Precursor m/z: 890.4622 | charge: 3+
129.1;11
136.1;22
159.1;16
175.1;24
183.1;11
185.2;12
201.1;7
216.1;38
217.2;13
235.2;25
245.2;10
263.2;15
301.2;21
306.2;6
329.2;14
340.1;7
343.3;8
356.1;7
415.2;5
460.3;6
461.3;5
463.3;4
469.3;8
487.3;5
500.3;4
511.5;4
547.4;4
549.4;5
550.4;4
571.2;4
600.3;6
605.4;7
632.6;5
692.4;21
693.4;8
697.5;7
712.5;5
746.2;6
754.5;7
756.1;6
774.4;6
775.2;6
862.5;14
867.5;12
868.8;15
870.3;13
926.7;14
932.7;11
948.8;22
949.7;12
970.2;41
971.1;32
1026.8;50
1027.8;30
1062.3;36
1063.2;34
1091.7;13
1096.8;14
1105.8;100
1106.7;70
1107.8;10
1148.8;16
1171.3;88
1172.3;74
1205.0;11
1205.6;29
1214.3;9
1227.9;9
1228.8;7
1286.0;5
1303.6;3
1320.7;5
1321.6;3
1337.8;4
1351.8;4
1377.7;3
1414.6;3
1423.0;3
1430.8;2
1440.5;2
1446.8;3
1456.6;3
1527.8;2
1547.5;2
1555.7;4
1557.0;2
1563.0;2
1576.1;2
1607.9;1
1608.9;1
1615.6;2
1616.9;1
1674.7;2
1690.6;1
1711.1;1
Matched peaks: y1 +R at 175.1; y8 at 867.5; y15^2+ at 868.8; y16^2+ +D at 926.7; y17^2+ +S at 970.2; y18^2+ +L at 1026.8; y19^2+ +A at 1062.3; y20^2+ +S at 1105.8; y21^2+ +M at 1171.3; y22^2+ +I at 1227.9; b3 +SGA at 216.1; b4 +I at 329.2; b5 +M at 460.3; b6 +S at 547.4; y10-H2O at 1091.7; y20-H2O^2+ at 1096.8; b7-H2O at 600.3; a4 at 301.2
Best hit: SGAIMSALSDTEIQREIGISNALHR (0.90)
Modifications: none
Monoisotopic mass: 2668.3603 Da
Backbone bonds with an ion: 10 of 24
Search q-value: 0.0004
Neutral mass: 2668.365 Da
Stretches of unproven order: S1-A3, T11-I17, G18-H24

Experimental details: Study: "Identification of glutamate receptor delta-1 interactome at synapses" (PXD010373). Source organism: Mus musculus. The sample: strain: Swiss; material: brain synaptic membrane fraction; time: postnatal day 15; extract: immunoprecipitation, on-bead tryptic digest. Peptides were produced with trypsin as the protease. Instrument = Orbitrap Fusion Lumos; fragmentation = HCD. Low-resolution MS/MS; allow 0.5 m/z on fragment masses.